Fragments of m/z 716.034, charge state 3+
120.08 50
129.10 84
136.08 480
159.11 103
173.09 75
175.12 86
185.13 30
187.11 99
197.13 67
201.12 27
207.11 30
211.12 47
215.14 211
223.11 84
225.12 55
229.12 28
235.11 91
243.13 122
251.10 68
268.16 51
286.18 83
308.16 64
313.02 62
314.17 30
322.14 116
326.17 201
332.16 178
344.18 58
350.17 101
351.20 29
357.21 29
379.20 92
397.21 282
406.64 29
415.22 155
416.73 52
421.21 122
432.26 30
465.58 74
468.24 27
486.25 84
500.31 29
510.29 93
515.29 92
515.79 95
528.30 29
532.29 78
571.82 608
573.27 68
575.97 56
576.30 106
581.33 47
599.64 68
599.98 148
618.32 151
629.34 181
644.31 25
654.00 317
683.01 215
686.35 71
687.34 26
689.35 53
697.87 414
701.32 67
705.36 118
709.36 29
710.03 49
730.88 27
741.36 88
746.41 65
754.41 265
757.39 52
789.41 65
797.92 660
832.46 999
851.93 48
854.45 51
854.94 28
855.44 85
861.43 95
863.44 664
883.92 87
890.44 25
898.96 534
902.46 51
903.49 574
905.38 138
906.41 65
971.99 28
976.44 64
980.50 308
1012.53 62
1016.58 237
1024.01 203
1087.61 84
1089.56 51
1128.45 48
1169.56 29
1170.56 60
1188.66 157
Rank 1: VSYAMSLHDLPARPTAFNR
Estimated confidence: confident
Elemental formula: C95H148N28O27S | Monoisotopic mass: 2145.0789 Da | Bonds covered: 12 of 18 | From protein: Transmembrane and coiled-coil domains protein 2 (TMCC2, O75069) | Measured neutral mass: 2145.080 Da | Order not fixed by the main ion series: P11-R13, P14-N18
Peaks accounted for: 863.44 y15++ | 797.92 y14++ | 571.82 y10++ | 898.96 y16++ | 136.08 Imm-Y | 697.87 y12++ | 654.00 y17+++ | 980.50 y17++ | 397.21 int(DLPA) | 754.41 y13++ | 683.01 y18+++ | 1024.01 y18++ | 326.17 int(DLP) | 629.34 y11++ | 332.16 b3-H2O | 421.21 b4 | 705.36 y6 | 322.14 int(SYA) | 159.11 a2 | 350.17 b3 | 187.11 b2 | 515.79 y9++ isotope | 515.29 y9++ | 235.11 int(YA) | 175.12 y1 | 223.11 int(SY-CO) | 173.09 int(TA) | 251.10 int(SY) | 599.64 y16+++ | 789.41 y14-NH3++ | 1012.53 y9-NH3 | 344.18 y6-H2O++ | 689.35 y12-NH3++ | 854.45 y15-H2O++ | 120.08 Imm-F | 710.03 p-H2O+++ | 207.11 int(YA-CO) | 971.99 y17-NH3++ | 854.94 y15-NH3++ | 229.12 int(DL) | 201.12 int(SL) | 890.44 y16-NH3++

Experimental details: Sampled organism(s): Homo sapiens. Digestion: trypsin. Precursor fragmentation: HCD.